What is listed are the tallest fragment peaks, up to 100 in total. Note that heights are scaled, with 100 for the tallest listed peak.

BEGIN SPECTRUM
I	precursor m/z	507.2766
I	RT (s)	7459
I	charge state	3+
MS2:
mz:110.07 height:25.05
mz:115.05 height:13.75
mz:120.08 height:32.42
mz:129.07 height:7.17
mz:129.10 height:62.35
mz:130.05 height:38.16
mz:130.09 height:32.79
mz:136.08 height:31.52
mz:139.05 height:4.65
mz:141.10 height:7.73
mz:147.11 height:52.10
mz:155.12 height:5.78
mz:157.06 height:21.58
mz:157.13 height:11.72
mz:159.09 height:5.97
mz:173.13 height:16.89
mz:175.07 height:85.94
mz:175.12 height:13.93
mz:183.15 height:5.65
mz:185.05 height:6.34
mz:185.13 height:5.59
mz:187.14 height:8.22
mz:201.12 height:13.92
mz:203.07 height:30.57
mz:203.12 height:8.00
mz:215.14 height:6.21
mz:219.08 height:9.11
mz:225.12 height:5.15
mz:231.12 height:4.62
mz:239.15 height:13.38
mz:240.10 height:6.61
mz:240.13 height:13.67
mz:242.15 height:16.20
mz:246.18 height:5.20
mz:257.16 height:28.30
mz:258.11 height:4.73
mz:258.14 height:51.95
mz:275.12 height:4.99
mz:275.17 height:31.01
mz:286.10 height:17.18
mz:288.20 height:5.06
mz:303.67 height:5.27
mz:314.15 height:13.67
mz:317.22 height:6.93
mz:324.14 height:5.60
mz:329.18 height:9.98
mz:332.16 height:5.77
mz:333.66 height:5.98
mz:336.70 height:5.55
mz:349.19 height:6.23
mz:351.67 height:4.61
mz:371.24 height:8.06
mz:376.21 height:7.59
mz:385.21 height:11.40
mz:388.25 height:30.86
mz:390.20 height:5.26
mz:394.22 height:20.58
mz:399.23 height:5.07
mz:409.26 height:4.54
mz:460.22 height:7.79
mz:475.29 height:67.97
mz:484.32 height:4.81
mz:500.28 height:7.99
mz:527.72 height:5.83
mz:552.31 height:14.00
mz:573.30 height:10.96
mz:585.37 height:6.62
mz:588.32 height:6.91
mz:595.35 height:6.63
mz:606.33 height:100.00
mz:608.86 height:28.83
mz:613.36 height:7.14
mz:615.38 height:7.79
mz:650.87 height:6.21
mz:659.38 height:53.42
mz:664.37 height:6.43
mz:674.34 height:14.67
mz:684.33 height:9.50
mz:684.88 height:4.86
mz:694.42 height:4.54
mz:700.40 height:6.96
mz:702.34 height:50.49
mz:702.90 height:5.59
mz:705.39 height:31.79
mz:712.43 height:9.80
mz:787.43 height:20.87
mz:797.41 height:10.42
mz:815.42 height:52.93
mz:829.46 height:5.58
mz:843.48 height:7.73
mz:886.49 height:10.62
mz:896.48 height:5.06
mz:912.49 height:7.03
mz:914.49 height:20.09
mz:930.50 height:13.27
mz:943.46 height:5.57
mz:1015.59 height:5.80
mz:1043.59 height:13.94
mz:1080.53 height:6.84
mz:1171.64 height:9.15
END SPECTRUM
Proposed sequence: DSTIRELVMSLQK
Estimated probability: 0.99
Elemental formula: C64H114N18O22S; Bond coverage: 12 of 12; Species: Sparus aurata
Peak assignments:
129.10: y1-18
130.09: y1-17
147.11: y1
173.13: int(SL-28)
175.07: a2
185.05: b2-18
187.14: int(TI-28)
201.12: int(SL)
203.07: b2
203.12: int(VM-28)
215.14: int(TI)
219.08: int(MS)
231.12: int(VM)
242.15: int(LQ)
257.16: y2-18
258.14: y2-17
275.17: y2
286.10: b3-18
303.67: y5^2
314.15: int(MSL-18)
329.18: int(SLQ)
332.16: int(MSL)
351.67: b6^2
371.24: int(TIR)
388.25: y3
399.23: int(IRE)
460.22: int(MSLQ)
475.29: y4
500.28: int(TIRE)
552.31: y9^2
573.30: b5
588.32: y5-18
606.33: y5
608.86: y10^2
650.87: y11-17^2
659.38: y11^2
674.34: a6
684.33: b6-18
702.34: b6
702.90: y12^2
705.39: y6
787.43: a7
797.41: b7-18
815.42: b7
886.49: a8
896.48: b8-18
914.49: b8

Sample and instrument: Material from Sparus aurata was analysed. Experimental condition: material: skin mucus; treatment: hypoxia. Digestion was done with trypsin. The instrument was Q Exactive.